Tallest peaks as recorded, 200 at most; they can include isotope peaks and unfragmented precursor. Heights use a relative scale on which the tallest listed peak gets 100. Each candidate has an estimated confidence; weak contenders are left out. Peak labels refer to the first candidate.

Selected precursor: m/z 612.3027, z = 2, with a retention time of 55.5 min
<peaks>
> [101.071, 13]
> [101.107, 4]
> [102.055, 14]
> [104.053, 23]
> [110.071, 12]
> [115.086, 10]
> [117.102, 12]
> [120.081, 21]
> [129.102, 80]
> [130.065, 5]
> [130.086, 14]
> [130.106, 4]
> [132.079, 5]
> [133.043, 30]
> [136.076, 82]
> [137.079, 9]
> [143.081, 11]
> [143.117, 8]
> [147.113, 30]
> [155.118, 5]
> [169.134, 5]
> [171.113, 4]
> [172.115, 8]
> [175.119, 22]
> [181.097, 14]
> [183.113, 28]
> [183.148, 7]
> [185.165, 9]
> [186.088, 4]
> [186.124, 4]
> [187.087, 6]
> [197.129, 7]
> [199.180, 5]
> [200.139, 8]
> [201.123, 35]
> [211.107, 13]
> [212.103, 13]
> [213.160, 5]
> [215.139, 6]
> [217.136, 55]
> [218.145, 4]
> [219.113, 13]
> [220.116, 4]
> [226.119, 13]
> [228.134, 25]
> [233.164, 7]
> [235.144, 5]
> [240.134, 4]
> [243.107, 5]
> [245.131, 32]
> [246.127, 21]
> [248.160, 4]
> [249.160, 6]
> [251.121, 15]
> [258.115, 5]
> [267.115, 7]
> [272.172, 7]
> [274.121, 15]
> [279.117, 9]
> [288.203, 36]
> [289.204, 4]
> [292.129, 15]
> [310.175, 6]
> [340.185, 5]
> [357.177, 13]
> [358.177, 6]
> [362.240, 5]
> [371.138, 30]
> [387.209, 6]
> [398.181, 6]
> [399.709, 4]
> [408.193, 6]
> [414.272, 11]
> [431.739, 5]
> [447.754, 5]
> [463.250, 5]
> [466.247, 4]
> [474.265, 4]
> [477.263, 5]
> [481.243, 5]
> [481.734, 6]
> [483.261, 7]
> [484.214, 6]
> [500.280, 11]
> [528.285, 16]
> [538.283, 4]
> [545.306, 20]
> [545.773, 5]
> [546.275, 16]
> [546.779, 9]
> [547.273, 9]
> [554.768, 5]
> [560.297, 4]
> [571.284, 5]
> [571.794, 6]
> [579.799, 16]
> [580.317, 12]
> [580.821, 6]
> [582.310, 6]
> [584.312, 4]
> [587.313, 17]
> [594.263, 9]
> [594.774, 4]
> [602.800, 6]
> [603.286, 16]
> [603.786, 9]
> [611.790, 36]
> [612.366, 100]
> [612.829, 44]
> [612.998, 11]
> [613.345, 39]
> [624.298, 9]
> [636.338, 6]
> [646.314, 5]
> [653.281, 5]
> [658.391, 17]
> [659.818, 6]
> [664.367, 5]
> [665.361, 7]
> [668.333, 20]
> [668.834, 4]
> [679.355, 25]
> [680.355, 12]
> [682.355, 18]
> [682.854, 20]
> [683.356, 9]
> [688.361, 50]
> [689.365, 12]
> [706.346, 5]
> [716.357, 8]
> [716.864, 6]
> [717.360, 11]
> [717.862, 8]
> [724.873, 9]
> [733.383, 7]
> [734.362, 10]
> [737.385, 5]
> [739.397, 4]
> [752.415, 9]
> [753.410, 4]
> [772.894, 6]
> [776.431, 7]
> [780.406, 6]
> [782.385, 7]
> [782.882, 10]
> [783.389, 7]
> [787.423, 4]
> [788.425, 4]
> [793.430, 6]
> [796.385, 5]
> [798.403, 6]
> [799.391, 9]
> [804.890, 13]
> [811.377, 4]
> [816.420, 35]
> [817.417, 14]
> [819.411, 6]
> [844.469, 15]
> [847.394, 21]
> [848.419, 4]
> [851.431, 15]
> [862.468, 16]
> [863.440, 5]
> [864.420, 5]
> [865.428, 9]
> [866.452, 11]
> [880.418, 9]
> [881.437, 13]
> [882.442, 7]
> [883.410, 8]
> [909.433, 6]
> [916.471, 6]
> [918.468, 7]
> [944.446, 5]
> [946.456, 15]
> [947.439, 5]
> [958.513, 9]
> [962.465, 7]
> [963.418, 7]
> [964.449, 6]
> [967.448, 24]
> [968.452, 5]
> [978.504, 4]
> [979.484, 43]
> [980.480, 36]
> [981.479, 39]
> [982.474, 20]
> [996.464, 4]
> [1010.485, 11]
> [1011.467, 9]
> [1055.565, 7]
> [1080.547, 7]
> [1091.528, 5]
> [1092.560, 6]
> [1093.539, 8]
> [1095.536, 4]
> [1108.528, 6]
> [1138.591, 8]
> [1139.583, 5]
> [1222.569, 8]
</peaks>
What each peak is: 136.076 is Imm-Y, 217.136 is a2, 688.361 is y6, 979.484 is y8, 981.479 is y8 13C2, 288.203 is y2, 980.480 is y8 13C, 816.420 is y7, 245.131 is b2, 104.053 is Imm-M, 175.119 is y1, 587.313 is y5, 817.417 is y7 13C, 101.071 is Imm-Q, 689.365 is y6 13C, 500.280 is y4, 799.391 is y7-NH3, 137.079 is Imm-Y 13C, 962.465 is y8-NH3, 481.734 is y8-NH3(2+), 1092.560 is y9, 798.403 is y7-H2O, 408.193 is b3, 481.243 is y8-H2O(2+), 289.204 is y2 13C, 399.709 is y7-H2O(2+)
Possible identities:
#1 MLYQTSPDIR | 90%
Mods: none; Calculated mass: 1222.6016 Da; Mass error: -8.8 ppm; Intensity explained: 24%; Bond coverage: 8 of 9; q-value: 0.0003; Observed mass: 1222.591 Da; Order not fixed by the main ion series: P7-D8
Further peaks fit a co-eluting peptide: EVC[Carbamidomethyl]LLNQENIM[Oxidation]DSKK, 3+, precursor 612.96. Ions: 147.113 is y1, 362.240 is y3, 477.263 is y4, 624.298 is y5, 737.385 is y6, 851.431 is y7, 1108.528 is y9, 1222.569 is y10

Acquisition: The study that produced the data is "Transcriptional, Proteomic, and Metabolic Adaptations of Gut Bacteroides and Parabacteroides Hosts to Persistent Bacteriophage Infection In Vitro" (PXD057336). Proteolytic enzyme: trypsin. Fragmentation by HCD; spectra measured on Orbitrap Exploris 480.